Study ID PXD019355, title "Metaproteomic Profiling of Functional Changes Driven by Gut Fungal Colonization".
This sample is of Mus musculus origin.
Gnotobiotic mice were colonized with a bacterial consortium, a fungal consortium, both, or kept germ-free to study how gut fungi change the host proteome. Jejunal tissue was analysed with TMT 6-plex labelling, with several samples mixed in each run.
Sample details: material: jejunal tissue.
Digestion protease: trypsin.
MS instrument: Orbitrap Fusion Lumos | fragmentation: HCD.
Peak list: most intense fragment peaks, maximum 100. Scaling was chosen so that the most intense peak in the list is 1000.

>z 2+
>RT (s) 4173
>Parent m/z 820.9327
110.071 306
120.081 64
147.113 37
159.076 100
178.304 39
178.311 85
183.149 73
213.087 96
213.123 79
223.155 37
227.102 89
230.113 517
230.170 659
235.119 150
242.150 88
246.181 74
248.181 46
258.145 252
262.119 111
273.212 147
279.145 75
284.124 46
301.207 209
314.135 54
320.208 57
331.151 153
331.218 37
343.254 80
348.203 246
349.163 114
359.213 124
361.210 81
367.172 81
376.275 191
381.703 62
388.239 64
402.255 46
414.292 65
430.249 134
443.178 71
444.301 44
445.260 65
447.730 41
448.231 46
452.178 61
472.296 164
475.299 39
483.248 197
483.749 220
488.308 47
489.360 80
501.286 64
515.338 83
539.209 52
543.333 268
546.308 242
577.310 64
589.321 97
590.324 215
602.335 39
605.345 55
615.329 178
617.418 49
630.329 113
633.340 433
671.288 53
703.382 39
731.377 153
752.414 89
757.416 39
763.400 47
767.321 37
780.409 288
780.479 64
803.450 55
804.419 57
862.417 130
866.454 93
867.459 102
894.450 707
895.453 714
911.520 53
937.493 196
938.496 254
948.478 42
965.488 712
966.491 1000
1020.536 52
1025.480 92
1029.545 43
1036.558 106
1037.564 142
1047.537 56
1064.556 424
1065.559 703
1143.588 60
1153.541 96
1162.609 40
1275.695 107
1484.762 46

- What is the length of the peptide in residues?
  Residues: 14.

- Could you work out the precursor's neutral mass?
  The value is 1639.851 Da, the product of (m/z − 1.00728) and 2.

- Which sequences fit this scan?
  (tmt)-ASGTSFNAVPLHPN [99%]

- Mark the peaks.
  895.453 -> b7 13C; 965.488 -> b8; 894.450 -> b7; 230.170 -> intact tag; 230.113 -> y2; 633.340 -> b5; 1064.556 -> b9; 110.071 -> H immonium; 780.409 -> b6; 348.203 -> int PLH; 546.308 -> b4; 301.207 -> b1; 937.493 -> a8; 615.329 -> b5-H2O; 273.212 -> a1; 349.163 -> y3-H2O; 1036.558 -> a9; 867.459 -> a7 13C; 213.087 -> y2-NH3; 866.454 -> a7; 752.414 -> a6; 367.172 -> y3; 445.260 -> b3; 577.310 -> y5; 388.239 -> b2; 120.081 -> F immonium; 1143.588 -> b10-H2O; 1047.537 -> b9-NH3; 605.345 -> a5

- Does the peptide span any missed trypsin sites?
  There are none.